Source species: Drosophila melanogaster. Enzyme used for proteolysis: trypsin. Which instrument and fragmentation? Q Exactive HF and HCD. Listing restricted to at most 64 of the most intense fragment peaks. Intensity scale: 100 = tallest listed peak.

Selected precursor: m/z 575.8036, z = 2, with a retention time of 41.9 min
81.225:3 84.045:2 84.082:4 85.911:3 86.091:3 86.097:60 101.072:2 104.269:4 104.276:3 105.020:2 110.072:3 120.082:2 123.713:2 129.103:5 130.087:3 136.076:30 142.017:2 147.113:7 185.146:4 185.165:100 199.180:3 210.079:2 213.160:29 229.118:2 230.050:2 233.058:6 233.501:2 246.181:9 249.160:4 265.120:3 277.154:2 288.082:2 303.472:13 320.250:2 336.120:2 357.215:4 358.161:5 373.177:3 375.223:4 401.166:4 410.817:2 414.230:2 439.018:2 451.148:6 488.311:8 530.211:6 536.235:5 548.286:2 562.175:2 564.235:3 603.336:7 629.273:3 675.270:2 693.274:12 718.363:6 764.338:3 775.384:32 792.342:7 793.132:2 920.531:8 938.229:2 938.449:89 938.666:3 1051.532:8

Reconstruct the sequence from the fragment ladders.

With m/z 575.8036 and charge 2+, the precursor has a neutral mass of 1149.593 Da.

Reading the y ions from the C-terminus, with water plus a proton (19.018) as the start:
y1 147.113: +128.095 = K
y2 246.181: +99.068 = V
y3 375.223: +129.042 = E
y4 488.311: +113.088 = L/I
y5 603.336: +115.025 = D
y6 718.363: +115.027 = D
y7 775.384: +57.021 = G
y8 938.449: +163.065 = Y
y9 1051.532: +113.083 = L/I
Remainder from the last y ion to MH+: 99.07 = V

The spectrum is assigned to VIYGDDLEVK, calculated mass 1149.592 Da. The steps do not tell L from I, so the letters chosen there are not shown by the ladders.

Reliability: 0.99
Fragment annotation: [(84.045, "imm(E-H2O)"), (84.082, "imm(K-NH3)"), (86.097, "imm(L/I)"), (129.103, "y1-H2O"), (130.087, "y1-NH3"), (136.076, "imm(Y)"), (147.113, "y1"), (185.165, "a2"), (213.160, "b2"), (229.118, "internal-DL"), (246.181, "y2"), (249.160, "internal-IY-CO"), (277.154, "internal-IY"), (288.082, "internal-GDD"), (336.120, "internal-YGD"), (357.215, "y3-H2O"), (358.161, "internal-DLE"), (375.223, "y3"), (401.166, "internal-GDDL"), (451.148, "internal-YGDD"), (488.311, "y4"), (603.336, "y5"), (718.363, "y6"), (775.384, "y7"), (938.449, "y8"), (1051.532, "y9")]